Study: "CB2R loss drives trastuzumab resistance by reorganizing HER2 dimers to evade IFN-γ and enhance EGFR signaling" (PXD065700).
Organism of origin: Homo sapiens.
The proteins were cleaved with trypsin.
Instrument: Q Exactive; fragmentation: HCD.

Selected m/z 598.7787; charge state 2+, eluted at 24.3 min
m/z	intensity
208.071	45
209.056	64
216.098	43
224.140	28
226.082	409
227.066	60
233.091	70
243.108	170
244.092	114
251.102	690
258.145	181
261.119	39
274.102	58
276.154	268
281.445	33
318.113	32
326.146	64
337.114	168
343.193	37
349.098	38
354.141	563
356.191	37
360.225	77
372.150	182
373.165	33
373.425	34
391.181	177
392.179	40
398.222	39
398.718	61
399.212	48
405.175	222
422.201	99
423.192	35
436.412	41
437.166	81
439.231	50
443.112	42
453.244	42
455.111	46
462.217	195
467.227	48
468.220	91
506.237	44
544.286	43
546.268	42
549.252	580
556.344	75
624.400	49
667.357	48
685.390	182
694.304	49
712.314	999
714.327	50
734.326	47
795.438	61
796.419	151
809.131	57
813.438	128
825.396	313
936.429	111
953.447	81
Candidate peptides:
* ENQIYSADEK (99%)
Chemical formula: C50H77N13O21
Precursor error: +6.0 ppm
Matched intensity: 68%
Order taken from the database: E1-N2, E9-K10
Peak labels:
276.154 → y2+ +EK
391.181 → y3+ +D
462.217 → y4+ +A
549.252 → y5+ +S
712.314 → y6+ +Y
825.396 → y7+ +I
953.447 → y8+ +Q
244.092 → b2+ +EN
372.150 → b3+ +Q
258.145 → y2-H2O+
694.304 → y6-H2O+
936.429 → y8-NH3+
226.082 → b2-H2O+
227.066 → b2-NH3+
354.141 → b3-H2O+
467.227 → b4-H2O+
216.098 → a2+
233.091 → internal YS-H2O
243.108 → internal NQ
251.102 → internal YS
274.102 → internal SAD
356.191 → internal NQI
437.166 → internal YSAD